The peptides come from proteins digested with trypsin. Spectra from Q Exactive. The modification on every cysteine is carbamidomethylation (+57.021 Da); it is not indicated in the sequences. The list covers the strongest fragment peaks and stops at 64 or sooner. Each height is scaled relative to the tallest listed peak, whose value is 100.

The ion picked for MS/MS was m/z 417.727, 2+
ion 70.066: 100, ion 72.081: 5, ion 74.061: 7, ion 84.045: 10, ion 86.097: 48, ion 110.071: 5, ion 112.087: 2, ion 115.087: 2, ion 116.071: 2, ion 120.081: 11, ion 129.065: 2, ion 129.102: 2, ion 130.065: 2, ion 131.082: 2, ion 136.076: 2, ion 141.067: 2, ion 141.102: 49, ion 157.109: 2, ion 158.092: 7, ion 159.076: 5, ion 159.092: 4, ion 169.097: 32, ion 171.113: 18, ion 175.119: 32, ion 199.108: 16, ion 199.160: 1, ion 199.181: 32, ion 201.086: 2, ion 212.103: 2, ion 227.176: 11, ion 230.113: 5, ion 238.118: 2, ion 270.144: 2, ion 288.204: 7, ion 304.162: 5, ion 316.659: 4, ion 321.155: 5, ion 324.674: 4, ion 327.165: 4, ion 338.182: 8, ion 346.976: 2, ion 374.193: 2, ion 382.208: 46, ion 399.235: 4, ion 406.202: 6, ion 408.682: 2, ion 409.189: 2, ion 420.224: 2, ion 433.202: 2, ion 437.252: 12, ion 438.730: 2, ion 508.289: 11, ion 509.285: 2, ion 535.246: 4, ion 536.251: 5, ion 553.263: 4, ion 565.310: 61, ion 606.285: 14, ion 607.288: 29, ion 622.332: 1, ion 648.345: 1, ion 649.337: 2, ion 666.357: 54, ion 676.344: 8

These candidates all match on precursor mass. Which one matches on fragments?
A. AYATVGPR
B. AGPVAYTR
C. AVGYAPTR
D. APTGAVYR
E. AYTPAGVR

(D)

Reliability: 0.99
Peak annotations:
- 70.066: Imm-P
- 72.081: Imm-V
- 74.061: Imm-T
- 112.087: Imm-R-NH3
- 129.065: internal-GA
- 131.082: internal-TG-CO
- 136.076: Imm-Y
- 141.067: internal-TG-H2O
- 141.102: a2
- 157.109: y1-H2O
- 158.092: y1-NH3
- 159.076: internal-TG
- 169.097: b2
- 171.113: internal-AV
- 175.119: y1
- 199.108: internal-PT
- 212.103: internal-TGA-H2O
- 230.113: internal-TGA
- 270.144: b3
- 321.155: y2-NH3
- 324.674: y6-H2O++
- 327.165: b4
- 338.182: y2
- 382.208: y7++
- 420.224: y3-NH3
- 437.252: y3
- 508.289: y4
- 565.310: y5
- 648.345: y6-H2O
- 649.337: y6-NH3
- 666.357: y6